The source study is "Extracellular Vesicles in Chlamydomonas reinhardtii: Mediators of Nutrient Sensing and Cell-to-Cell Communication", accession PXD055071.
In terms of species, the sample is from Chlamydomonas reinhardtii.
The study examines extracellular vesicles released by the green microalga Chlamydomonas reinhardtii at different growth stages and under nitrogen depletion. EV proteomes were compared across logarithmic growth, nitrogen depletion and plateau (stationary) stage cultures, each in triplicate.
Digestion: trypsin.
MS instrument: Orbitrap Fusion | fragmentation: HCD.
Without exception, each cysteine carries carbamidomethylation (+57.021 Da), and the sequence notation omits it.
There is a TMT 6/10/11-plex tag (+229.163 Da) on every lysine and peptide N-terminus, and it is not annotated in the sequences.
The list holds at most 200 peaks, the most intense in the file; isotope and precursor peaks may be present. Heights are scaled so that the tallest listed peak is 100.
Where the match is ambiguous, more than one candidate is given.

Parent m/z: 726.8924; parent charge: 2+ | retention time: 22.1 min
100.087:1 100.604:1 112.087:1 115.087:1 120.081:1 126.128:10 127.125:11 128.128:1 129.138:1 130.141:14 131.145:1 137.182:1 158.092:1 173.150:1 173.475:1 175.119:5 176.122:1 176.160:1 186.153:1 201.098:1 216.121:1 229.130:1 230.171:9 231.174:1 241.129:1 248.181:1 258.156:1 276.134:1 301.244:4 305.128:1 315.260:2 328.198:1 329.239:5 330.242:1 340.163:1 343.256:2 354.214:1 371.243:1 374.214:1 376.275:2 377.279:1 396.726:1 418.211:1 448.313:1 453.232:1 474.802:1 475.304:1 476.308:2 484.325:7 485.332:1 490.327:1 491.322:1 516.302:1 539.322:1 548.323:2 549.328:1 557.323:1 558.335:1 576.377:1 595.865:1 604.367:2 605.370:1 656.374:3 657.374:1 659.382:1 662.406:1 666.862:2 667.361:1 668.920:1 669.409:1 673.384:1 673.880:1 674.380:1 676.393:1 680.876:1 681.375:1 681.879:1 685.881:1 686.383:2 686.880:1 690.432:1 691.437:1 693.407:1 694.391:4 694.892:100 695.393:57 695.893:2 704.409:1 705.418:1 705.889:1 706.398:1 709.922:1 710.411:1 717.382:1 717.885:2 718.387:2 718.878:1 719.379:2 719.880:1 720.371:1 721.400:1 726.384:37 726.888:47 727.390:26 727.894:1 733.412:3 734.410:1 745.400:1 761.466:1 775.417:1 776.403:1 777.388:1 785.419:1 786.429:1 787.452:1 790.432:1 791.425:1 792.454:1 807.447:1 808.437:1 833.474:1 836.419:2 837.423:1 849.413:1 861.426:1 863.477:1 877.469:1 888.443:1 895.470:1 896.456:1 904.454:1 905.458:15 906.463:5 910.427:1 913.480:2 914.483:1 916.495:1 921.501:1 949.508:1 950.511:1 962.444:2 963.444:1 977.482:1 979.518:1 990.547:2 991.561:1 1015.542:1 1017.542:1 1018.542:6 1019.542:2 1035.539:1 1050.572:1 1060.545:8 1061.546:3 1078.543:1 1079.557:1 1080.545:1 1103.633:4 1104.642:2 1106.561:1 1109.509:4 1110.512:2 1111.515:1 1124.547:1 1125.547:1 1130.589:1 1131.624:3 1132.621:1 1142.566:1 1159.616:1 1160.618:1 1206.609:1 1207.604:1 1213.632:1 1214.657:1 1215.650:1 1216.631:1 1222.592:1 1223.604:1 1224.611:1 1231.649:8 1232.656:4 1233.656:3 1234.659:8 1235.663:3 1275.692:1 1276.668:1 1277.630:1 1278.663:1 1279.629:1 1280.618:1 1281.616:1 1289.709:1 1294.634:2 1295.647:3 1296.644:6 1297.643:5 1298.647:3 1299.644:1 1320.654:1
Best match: VFQEGDIIM(+15.99)R
Match probability: 0.99
Elemental formula: C61[13C]4H106N15[15N]O19S
Protein's organism: Chlamydomonas reinhardtii
Observed mass: 1451.770 Da
Residues whose order the peaks leave open: none
Fragment matches: 112.087 -> R-NH3 immonium, 120.081 -> F immonium, 126.128 -> reporter, 127.125 -> reporter, 128.128 -> reporter, 129.138 -> reporter, 130.141 -> reporter, 131.145 -> reporter, 158.092 -> y1-NH3, 175.119 -> y1, 176.122 -> y1 iso1, 230.171 -> whole tag, 231.174 -> whole tag iso1, 258.156 -> y2-CH4SO, 301.244 -> a1, 305.128 -> y2-NH3, 329.239 -> b1, 330.242 -> b1 iso1, 371.243 -> y3-CH4SO, 374.214 -> internal-IIM(+15.99), 418.211 -> y3-NH3, 448.313 -> a2, 476.308 -> b2, 484.325 -> y4-CH4SO, 485.332 -> y4-CH4SO iso1, 548.323 -> y4, 549.328 -> y4 iso1, 576.377 -> a3, 604.367 -> b3, 605.370 -> b3 iso1, 656.374 -> y6-CH4SO, 657.374 -> y6-CH4SO iso1, 694.892 -> prec-CH4SO 2+, 695.393 -> prec-CH4SO 2+ iso1, 695.893 -> prec-CH4SO 2+ iso2, 705.418 -> a4, 717.885 -> prec-H2O 2+, 718.387 -> prec-H2O 2+ iso1, 720.371 -> y6, 726.888 -> prec 2+, 727.390 -> prec 2+ iso1, 727.894 -> prec 2+ iso2, 733.412 -> b4, 734.410 -> b4 iso1, 785.419 -> y7-CH4SO, 786.429 -> y7-CH4SO iso1, 790.432 -> b5, 849.413 -> y7, 877.469 -> a6, 905.458 -> b6, 906.463 -> b6 iso1, 913.480 -> y8-CH4SO, 914.483 -> y8-CH4SO iso1, 977.482 -> y8, 990.547 -> a7, 1018.542 -> b7, 1019.542 -> b7 iso1, 1060.545 -> y9-CH4SO, 1061.546 -> y9-CH4SO iso1, 1103.633 -> a8, 1104.642 -> a8 iso1, 1124.547 -> y9, 1125.547 -> y9 iso1, 1131.624 -> b8, 1132.621 -> b8 iso1, 1214.657 -> b9-CH4SO, 1215.650 -> b9-CH4SO iso1, 1278.663 -> b9